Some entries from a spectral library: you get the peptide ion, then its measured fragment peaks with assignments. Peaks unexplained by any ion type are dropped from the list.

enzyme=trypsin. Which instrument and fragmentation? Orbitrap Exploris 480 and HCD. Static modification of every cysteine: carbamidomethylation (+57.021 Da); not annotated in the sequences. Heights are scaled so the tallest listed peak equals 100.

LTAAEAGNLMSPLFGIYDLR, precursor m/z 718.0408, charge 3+
<pre>
102.055(13) (imm E)
104.053(54) (imm M)
120.081(100) (imm F)
136.076(29) (imm Y)
175.119(27) (y1)
183.149(35) (internal PL-28)
187.144(30) (a2)
197.129(22) (b2-18)
211.144(21) (internal PL)
215.139(28) (b2)
268.165(15) (b3-18)
288.201(68) (y2)
298.178(14) (internal SPL)
486.258(11) (b5)
547.301(13) (y9^2+)
566.292(32) (y4)
679.374(16) (y5)
700.361(13) (a8)
728.358(21) (b8)
736.400(84) (y6)
823.426(14) (b9-18)
824.417(24) (b9-17)
841.438(31) (b9)
883.467(73) (y7)
996.557(14) (y8)
1093.595(78) (y9)
1180.629(41) (y10)
</pre>
Confidence in the match: near certain, 99%

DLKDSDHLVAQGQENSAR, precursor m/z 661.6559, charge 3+
<pre>
101.071(11) (imm Q)
110.071(21) (imm H)
175.119(19) (y1)
200.104(8) (internal AQ)
201.123(53) (a2)
229.119(15) (b2)
246.158(11) (y2)
333.192(7) (y3)
406.182(69) (b7^2+)
436.207(6) (y8-18^2+)
445.208(6) (y8^2+)
447.234(20) (y4)
462.725(45) (b8^2+)
472.241(6) (b4)
512.259(22) (b9^2+)
547.775(14) (b10^2+)
576.280(17) (y5)
611.813(8) (b11^2+)
674.303(16) (b6)
704.332(18) (y6)
761.352(83) (y7)
811.356(40) (b7)
813.878(20) (y15^2+)
860.414(7) (b16-18^2+)
872.390(14) (y8-17)
877.925(16) (y16^2+)
889.412(45) (y8)
924.449(12) (b8)
943.435(9) (y9-17)
960.449(100) (y9)
1023.513(8) (b9)
1059.519(53) (y10)
1094.552(7) (b10)
1172.623(7) (y11)
</pre>
Confidence in the match: near certain, 99%

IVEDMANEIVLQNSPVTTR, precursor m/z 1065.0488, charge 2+
<pre>
175.119(12) (y1)
185.164(21) (a2)
213.159(22) (b2)
245.078(4) (internal ED)
276.165(12) (y2)
318.113(3) (internal DMA)
342.203(4) (b3)
344.145(8) (internal VED)
357.177(4) (internal NEI)
376.119(5) (internal EDM)
377.214(21) (y3)
446.171(3) (internal MANE)
447.156(6) (internal EDMA)
457.228(20) (b4)
573.334(39) (y5)
588.266(8) (b5)
641.289(4) (b6-18)
659.309(14) (b6)
660.372(29) (y6)
756.311(7) (b7-17)
757.369(5) (y7-17)
773.348(11) (b7)
774.411(48) (y7)
884.390(8) (b8-18)
885.374(17) (b8-17)
902.453(77) (y8)
1015.549(100) (y9)
1114.616(94) (y10)
1227.702(43) (y11)
1339.738(4) (y12-17)
1356.749(25) (y12)
1453.763(7) (y13-17)
1470.788(39) (y13)
1524.802(4) (y14-17)
1541.827(25) (y14)
1672.880(6) (y15)
1787.910(5) (y16)
1916.951(4) (y17)
</pre>
Confidence in the match: near certain, 99%